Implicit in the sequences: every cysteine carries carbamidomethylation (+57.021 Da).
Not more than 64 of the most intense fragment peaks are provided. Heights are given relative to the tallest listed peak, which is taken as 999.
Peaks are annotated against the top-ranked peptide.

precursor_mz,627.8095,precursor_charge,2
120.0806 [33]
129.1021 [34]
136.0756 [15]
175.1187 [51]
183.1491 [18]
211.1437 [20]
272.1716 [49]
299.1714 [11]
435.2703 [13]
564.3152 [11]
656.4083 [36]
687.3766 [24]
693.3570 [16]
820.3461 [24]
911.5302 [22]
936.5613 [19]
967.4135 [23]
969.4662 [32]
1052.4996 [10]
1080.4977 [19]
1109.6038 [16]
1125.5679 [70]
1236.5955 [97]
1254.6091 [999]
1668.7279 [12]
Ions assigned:
| m/z | ion |
|---|---|
| 175.1187 | y1 |
| 435.2703 | y3 |
| 564.3152 | y4 |
| 693.3570 | y5 |
| 969.4662 | y7 |
| 1125.5679 | y8 |
| 820.3461 | b6 |
| 967.4135 | b7 |
| 1080.4977 | b8 |
| 1052.4996 | a8 |
| 1254.6091 | precursor |
| 120.0806 | F immonium |
Call: ERFEEEFLR - confident, 99%
Formula: C56H83N15O18
Matched intensity: 78%
Cleavages seen: 7 of 8
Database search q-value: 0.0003
Measured neutral mass: 1253.604 Da

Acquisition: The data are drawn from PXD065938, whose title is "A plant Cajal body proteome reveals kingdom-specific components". organism=Nicotiana benthamiana. Sample conditions: material: leaf nuclear fractions and isolated Cajal bodies; extract: fluorescence-activated sorted nuclei and particles, crosslink reversed; method: label-free, Orbitrap Exploris 480, top20 HCD; pooled peak list. Enzyme: trypsin. Fragments with a clear isotope pattern were recalculated as singly charged ions.